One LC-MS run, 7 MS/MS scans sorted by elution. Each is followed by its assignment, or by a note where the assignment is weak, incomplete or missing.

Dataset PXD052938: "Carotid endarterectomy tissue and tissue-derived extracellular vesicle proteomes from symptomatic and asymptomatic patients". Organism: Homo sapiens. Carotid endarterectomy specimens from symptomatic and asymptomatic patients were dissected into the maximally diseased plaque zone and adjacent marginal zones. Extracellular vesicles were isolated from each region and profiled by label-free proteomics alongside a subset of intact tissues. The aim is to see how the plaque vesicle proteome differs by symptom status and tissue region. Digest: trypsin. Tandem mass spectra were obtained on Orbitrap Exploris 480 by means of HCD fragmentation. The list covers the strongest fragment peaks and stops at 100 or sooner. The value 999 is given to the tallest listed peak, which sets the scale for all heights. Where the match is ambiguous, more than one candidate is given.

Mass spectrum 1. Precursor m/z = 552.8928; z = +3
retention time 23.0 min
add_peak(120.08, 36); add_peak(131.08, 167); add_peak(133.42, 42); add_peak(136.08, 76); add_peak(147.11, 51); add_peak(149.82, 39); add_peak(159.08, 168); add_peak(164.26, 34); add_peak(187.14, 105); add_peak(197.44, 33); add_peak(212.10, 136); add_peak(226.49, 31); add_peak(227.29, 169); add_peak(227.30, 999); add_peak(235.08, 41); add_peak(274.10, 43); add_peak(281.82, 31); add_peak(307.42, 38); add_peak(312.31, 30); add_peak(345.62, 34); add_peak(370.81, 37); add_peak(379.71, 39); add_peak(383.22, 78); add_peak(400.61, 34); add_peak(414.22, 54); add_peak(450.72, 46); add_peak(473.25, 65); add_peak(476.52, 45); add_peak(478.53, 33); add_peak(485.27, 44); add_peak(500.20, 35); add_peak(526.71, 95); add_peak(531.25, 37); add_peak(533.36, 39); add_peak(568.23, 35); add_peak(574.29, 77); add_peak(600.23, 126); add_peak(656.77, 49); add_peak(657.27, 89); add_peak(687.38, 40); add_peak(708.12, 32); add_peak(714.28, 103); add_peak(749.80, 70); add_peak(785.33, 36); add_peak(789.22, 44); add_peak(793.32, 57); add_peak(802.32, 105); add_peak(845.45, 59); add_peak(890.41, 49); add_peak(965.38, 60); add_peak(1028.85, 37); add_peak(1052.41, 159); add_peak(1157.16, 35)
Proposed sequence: no confident match

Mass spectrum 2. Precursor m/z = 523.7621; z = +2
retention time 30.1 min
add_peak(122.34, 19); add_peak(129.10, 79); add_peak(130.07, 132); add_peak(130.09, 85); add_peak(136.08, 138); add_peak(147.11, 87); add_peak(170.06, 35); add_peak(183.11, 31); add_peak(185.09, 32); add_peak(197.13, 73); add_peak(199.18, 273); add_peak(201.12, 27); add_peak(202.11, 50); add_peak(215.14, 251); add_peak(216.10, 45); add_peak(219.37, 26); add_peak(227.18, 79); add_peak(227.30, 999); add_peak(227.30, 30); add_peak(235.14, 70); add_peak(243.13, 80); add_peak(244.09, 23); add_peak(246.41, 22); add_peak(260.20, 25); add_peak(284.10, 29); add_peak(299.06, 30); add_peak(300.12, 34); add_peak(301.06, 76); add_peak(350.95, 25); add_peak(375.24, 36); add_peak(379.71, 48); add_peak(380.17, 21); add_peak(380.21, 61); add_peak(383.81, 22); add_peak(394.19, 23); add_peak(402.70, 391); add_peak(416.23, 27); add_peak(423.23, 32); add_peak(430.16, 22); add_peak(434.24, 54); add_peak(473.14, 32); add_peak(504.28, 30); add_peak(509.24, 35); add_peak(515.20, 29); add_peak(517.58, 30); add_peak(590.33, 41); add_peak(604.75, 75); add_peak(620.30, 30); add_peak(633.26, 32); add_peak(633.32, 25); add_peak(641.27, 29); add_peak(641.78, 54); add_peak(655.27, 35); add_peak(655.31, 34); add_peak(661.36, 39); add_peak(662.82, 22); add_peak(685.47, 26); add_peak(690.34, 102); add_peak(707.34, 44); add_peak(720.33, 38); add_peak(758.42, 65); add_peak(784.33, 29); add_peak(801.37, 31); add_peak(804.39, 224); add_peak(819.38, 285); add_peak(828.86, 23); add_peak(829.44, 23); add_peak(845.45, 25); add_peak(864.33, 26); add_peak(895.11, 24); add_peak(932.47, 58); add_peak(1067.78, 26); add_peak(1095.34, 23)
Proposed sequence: EIPSDAPW(+3.99)K
Estimated confidence: probable
Other candidates: none close
Peak labels: 129.10 (y(1)-H2O) | 130.09 (y(1)-NH3) | 147.11 (y(1)) | 215.14 (a(2)) | 243.13 (b(2)) | 300.12 (internal PSD) | 402.70 (y(7)^2+) | 416.23 (y(3)-H2O) | 434.24 (y(3)) | 620.30 (y(5)) | 707.34 (y(6)) | 804.39 (y(7))

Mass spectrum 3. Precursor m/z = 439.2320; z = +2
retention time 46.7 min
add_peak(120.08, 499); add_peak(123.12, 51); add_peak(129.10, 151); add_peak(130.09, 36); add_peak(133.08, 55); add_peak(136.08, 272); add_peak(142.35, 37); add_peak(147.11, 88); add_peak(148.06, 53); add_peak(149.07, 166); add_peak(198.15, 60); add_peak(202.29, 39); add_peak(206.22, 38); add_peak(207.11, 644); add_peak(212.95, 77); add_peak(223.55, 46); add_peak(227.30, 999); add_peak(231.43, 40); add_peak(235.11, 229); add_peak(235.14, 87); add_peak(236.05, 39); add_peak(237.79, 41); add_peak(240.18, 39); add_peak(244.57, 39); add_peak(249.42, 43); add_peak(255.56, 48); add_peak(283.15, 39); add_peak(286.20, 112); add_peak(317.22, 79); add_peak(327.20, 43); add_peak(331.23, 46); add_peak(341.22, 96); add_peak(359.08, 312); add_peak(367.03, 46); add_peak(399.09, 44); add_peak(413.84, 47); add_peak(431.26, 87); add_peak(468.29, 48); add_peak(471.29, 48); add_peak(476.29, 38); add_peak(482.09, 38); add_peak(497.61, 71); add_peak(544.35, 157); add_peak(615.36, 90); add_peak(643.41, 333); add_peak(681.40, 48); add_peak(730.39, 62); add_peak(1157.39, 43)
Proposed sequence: FDFHAIK
Estimated confidence: probable
Other candidates: none close
Cleavage: one end was not made by the enzyme
Peak labels: 120.08 (immonium F) | 129.10 (y(1)-H2O) | 130.09 (y(1)-NH3) | 147.11 (y(1)) | 235.11 (a(2)) | 331.23 (y(3)) | 468.29 (y(4)) | 615.36 (y(5)) | 730.39 (y(6))

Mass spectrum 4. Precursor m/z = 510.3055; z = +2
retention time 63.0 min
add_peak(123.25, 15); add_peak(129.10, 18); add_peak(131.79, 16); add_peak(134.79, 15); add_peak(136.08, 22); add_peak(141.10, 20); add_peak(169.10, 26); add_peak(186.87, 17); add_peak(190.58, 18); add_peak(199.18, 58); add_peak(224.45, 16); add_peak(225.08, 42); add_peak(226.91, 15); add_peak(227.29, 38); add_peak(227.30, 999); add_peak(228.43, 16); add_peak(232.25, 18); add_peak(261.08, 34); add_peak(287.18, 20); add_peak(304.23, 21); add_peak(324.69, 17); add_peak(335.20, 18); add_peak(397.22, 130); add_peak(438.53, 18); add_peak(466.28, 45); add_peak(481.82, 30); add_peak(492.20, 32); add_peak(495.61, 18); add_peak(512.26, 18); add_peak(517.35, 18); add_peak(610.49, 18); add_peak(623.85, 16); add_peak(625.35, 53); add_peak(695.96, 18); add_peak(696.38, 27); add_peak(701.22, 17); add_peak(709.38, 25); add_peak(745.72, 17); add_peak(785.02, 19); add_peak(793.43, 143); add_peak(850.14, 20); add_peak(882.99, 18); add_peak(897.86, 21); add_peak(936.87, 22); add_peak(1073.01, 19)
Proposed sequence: IIPAIW(+3.99)FR
Estimated confidence: probable
Other candidates: none close
Peak labels: 199.18 (a(2)) | 397.22 (y(6)^2+) | 512.26 (y(3)) | 625.35 (y(4)) | 696.38 (y(5)) | 793.43 (y(6))

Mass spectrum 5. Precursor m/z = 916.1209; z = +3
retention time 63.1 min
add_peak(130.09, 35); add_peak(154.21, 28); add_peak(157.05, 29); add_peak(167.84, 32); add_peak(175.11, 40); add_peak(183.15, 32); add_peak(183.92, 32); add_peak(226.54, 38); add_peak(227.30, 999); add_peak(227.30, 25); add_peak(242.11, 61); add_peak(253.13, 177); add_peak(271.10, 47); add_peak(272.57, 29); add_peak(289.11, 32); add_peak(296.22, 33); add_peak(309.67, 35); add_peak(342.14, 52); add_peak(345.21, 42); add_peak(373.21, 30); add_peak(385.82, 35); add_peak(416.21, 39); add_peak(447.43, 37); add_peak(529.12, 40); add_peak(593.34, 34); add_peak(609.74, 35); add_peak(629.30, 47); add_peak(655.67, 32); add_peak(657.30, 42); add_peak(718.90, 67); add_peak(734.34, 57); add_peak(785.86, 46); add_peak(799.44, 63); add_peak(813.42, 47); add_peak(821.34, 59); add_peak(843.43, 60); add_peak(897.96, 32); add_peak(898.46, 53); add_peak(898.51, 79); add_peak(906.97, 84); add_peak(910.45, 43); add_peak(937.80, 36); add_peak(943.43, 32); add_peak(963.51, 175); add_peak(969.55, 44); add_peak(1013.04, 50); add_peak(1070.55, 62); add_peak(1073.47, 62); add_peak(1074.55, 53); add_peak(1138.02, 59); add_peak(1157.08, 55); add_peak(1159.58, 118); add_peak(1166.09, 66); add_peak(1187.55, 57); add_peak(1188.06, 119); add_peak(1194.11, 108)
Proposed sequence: GSGSAGW(+3.99)DVIQM(+15.99)TPQEIAVNLRPGDK
Estimated confidence: possible
Other candidates: none close
Peak labels: 130.09 (y(1)-NH3) | 271.10 (b(4)-H2O) | 289.11 (b(4)) | 342.14 (b(5)-H2O) | 416.21 (y(4)) | 718.90 (y(13)^2+) | 799.44 (y(7)) | 821.34 (b(9)) | 897.96 (y(16)-H2O^2+) | 898.46 (y(16)-NH3^2+) | 898.51 (y(8)) | 906.97 (y(16)^2+) | 910.45 (prec-NH3^3+) | 963.51 (y(17)^2+) | 969.55 (y(9)) | 1013.04 (y(18)^2+) | 1070.55 (y(19)^2+) | 1194.11 (y(21)^2+)

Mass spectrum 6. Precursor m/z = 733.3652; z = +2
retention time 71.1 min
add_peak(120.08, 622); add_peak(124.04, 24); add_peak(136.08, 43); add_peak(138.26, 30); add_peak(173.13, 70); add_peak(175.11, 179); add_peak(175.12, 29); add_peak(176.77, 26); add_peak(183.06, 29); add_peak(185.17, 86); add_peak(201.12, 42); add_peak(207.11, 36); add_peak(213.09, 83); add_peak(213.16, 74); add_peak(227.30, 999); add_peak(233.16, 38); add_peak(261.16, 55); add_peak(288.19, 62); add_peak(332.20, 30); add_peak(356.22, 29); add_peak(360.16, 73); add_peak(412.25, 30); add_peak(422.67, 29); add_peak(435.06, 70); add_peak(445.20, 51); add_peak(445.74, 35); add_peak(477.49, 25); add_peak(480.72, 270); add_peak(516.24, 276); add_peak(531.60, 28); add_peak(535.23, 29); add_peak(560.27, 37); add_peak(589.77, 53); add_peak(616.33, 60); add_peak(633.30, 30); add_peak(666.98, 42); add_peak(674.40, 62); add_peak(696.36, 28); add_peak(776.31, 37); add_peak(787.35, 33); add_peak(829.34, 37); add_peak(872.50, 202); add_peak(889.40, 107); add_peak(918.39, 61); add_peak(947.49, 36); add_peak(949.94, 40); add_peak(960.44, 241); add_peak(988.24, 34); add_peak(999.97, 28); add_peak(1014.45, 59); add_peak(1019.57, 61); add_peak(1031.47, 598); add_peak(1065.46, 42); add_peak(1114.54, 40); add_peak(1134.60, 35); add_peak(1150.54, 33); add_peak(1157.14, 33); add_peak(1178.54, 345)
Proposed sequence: LLEM(+15.99)EEQAAFLVG
Estimated confidence: confident
Other candidates: none close
Cleavage: one end was not made by the enzyme
Peak labels: 120.08 (immonium F) | 175.11 (y(2)) | 288.19 (y(3)) | 332.20 (internal AFL) | 356.22 (b(3)) | 889.40 (b(7)) | 960.44 (b(8)) | 1014.45 (b(9)-NH3) | 1031.47 (b(9)) | 1114.54 (b(10)-CH4SO) | 1150.54 (a(10)) | 1178.54 (b(10))

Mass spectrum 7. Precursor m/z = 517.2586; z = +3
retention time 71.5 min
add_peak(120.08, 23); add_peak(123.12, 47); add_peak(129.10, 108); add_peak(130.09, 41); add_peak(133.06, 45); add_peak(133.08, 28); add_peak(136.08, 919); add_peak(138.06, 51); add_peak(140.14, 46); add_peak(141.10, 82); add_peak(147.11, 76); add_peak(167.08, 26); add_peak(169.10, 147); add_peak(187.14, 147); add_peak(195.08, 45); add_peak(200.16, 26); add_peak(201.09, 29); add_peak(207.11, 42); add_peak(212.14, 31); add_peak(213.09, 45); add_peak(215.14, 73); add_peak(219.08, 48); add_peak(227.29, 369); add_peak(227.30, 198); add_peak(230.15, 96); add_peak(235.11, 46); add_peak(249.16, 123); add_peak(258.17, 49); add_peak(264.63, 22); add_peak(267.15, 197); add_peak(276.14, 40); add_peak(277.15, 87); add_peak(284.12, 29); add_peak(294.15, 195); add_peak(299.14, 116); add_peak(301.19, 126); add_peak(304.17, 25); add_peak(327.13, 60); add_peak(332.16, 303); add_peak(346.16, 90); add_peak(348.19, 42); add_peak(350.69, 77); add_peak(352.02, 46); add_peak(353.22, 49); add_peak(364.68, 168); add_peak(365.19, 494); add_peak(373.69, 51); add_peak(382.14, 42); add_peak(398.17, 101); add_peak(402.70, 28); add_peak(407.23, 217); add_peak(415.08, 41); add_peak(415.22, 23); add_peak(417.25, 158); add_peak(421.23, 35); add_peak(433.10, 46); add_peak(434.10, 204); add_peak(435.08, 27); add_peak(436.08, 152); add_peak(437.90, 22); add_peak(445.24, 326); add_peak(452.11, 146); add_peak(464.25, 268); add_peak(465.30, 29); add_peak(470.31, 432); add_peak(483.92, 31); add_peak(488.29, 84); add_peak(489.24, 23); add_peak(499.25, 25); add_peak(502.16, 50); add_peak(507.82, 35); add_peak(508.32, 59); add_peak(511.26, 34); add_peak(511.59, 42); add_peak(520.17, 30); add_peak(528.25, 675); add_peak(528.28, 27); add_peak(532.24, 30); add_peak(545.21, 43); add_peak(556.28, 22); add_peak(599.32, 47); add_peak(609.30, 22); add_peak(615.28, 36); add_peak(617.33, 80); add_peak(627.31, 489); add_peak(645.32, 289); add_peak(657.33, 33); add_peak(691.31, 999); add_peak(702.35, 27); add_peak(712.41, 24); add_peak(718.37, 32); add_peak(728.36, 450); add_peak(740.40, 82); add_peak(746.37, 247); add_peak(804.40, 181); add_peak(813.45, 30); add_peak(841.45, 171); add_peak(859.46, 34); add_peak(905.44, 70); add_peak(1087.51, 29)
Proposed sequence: PAYLAETLYYAM(+15.99)K
Estimated confidence: confident
Other candidates: none close
Cleavage: one end was not made by the enzyme
Peak labels: 129.10 (y(1)-H2O) | 130.09 (y(1)-NH3) | 136.08 (immonium Y) | 141.10 (a(2)) | 147.11 (y(1)) | 169.10 (b(2)) | 187.14 (internal TL-CO) | 201.09 (internal AE) | 207.11 (internal AY-CO) | 215.14 (internal TL) | 219.08 (internal AM(+15.99)) | 230.15 (y(2)-CH4SO) | 235.11 (internal AY) | 249.16 (internal YL-CO) | 264.63 (y(4)^2+) | 276.14 (y(2)-H2O) | 277.15 (internal YL) | 294.15 (y(2)) | 299.14 (internal YY-CO) | 301.19 (y(3)-CH4SO) | 304.17 (a(3)) | 327.13 (internal YY) | 332.16 (b(3)) | 346.16 (y(5)^2+) | 348.19 (internal AYL) | 365.19 (y(3)) | 382.14 (internal YAM(+15.99)) | 398.17 (internal YYA) | 402.70 (y(6)^2+) | 415.22 (internal LAET) | 417.25 (a(4)) | 445.24 (b(4)) | 464.25 (y(4)-CH4SO) | 511.26 (prec-H2O^3+) | 511.59 (prec-H2O^3+ 13C) | 528.25 (y(4)) | 545.21 (internal YYAM(+15.99)) | 617.33 (a(6)) | 627.31 (b(6)-H2O) | 645.32 (b(6)) | 691.31 (y(5)) | 718.37 (a(7)) | 728.36 (b(7)-H2O) | 740.40 (y(6)-CH4SO) | 746.37 (b(7)) | 804.40 (y(6)) | 841.45 (b(8)-H2O) | 859.46 (b(8)) | 905.44 (y(7)) | 1087.51 (y(9)-H2O)